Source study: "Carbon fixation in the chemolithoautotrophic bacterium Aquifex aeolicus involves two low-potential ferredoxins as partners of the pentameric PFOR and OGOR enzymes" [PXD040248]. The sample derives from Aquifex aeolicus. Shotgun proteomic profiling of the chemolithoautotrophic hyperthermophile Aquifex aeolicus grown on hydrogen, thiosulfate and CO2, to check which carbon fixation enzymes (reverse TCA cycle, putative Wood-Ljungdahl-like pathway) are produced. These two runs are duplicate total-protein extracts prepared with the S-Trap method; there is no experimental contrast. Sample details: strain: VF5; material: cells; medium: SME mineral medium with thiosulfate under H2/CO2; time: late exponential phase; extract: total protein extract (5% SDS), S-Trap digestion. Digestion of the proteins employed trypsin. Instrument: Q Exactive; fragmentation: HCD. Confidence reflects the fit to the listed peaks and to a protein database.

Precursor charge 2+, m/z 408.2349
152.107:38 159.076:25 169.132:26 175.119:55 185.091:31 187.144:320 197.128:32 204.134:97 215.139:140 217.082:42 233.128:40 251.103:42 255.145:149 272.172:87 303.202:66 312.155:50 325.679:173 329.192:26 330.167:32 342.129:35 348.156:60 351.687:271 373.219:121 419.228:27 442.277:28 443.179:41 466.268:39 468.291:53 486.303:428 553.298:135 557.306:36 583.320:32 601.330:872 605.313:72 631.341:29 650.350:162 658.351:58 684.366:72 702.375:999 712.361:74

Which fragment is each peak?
[(702.375, "y6+"), (601.330, "y5+"), (486.303, "y4+"), (187.144, "a2+"), (255.145, "y2-NH3+"), (215.139, "b2+"), (373.219, "y3+"), (272.172, "y2+"), (684.366, "y6-H2O+"), (175.119, "y1+"), (468.291, "y4-H2O+"), (312.155, "b3-H2O+"), (217.082, "int TD"), (330.167, "b3+"), (583.320, "y5-H2O+"), (197.128, "b2-H2O+")]

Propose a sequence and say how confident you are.
ITDLTPR
ID confidence: 0.99

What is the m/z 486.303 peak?
The signal at m/z 486.303 is annotated y4+: the last 4 residues (LTPR), charge 1+.

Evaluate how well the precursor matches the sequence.
Theory gives m/z 408.2347; the error is then +0.5 ppm.